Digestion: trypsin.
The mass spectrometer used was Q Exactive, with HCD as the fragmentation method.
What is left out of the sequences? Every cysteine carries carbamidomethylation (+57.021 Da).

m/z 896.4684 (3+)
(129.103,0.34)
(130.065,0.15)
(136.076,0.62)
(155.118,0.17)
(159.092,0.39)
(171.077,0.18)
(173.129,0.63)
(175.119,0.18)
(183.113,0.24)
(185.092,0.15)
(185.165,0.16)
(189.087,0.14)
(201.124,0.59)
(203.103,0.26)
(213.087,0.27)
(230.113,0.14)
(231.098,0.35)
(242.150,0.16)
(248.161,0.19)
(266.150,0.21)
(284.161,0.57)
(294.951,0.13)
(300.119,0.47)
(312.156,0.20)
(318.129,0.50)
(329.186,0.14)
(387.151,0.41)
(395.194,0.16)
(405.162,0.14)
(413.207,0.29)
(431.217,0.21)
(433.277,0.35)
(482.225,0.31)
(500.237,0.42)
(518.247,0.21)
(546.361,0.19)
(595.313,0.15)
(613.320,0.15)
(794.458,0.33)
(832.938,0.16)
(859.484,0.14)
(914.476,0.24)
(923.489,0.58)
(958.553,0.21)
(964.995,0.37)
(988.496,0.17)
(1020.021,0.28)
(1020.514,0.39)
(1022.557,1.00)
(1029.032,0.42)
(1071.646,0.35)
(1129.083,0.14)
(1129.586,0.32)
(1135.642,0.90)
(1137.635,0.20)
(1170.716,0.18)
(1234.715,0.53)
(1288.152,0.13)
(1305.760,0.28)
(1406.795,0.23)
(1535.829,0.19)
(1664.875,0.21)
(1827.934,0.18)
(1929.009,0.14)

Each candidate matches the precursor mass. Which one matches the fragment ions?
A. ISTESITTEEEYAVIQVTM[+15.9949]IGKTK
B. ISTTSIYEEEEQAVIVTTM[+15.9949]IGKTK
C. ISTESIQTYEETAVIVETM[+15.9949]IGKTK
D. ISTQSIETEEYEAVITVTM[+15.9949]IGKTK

C fits best. Totals of matched b and y ions: 9 for A, 5 for B, 22 for C and 11 for D.

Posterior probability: 99%
Annotated peaks:
- 129.103: y(1)-18
- 136.076: Y immonium
- 171.077: internal ST-18
- 173.129: a(2)
- 183.113: b(2)-18
- 189.087: internal ST
- 201.124: b(2)
- 203.103: internal TE-28
- 213.087: internal TE-18
- 230.113: internal QT
- 231.098: internal TE
- 242.150: internal IQ
- 248.161: y(2)
- 284.161: b(3)-18
- 300.119: internal STE-18
- 318.129: internal STE
- 329.186: internal SIQ
- 405.162: internal STES
- 413.207: b(4)-18
- 431.217: b(4)
- 433.277: y(4)
- 500.237: b(5)-18
- 518.247: b(5)
- 546.361: y(5)
- 613.320: b(6)-18
- 794.458: y(7)
- 832.938: y(15)^2
- 914.476: y(16)^2
- 923.489: y(8)
- 958.553: y(9)-64
- 964.995: y(17)^2
- 1020.021: y(18)-18^2
- 1020.514: y(18)-17^2
- 1022.557: y(9)
- 1029.032: y(18)^2
- 1071.646: y(10)-64
- 1129.083: y(20)^2
- 1129.586: y(20)^2 13C
- 1135.642: y(10)
- 1170.716: y(11)-64
- 1234.715: y(11)
- 1305.760: y(12)
- 1406.795: y(13)
- 1535.829: y(14)
- 1664.875: y(15)
- 1827.934: y(16)
- 1929.009: y(17)